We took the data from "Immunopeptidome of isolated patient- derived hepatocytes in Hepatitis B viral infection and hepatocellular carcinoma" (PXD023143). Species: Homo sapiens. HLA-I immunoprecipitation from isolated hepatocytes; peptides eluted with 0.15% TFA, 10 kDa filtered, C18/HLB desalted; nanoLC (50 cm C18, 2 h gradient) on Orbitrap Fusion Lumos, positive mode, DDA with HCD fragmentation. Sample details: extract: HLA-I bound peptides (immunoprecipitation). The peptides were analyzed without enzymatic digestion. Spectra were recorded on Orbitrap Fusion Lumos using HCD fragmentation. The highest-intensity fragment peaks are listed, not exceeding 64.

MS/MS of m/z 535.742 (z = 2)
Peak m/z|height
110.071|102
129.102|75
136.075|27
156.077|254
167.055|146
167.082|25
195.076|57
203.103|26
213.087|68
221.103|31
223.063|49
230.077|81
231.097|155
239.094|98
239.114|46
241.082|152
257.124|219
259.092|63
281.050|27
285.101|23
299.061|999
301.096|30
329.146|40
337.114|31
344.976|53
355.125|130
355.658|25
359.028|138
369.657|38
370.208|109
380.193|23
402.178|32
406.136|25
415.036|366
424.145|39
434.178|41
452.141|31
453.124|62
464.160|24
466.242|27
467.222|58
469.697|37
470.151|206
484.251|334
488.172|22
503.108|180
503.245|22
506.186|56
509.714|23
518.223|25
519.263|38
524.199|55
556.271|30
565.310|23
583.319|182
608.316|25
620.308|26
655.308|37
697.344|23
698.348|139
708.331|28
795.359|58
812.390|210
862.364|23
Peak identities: y1 +H (156.08), y2 +T (257.12), y3 +L (370.21), y4 +N (484.25), y5 +V (583.32), y6 +D (698.35), y7 +N (812.39), b2 +EE (259.09), y2-H2O (239.11), y4-H2O (466.24), y4-NH3 (467.22), y5-H2O (565.31), y7-NH3 (795.36), b2-H2O (241.08), b3-H2O (355.13), b4-H2O (470.15), a2 (231.10), int(ND) (230.08), int(NDV) (329.15), imm(H) (110.07)
Plausible peptides:
1. EENDVNLTH, very strong, 99%
PTMs: none | Calculated monoisotopic mass: 1069.4676 Da | Intensity explained: 44% | Bond coverage: 7 of 8 | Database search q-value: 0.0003 | Protein: Phenylalanine-4-hydroxylase (PAH, P00439) | Protein's organism: Homo sapiens | Observed mass: 1069.469 Da | Stretches of unproven order: none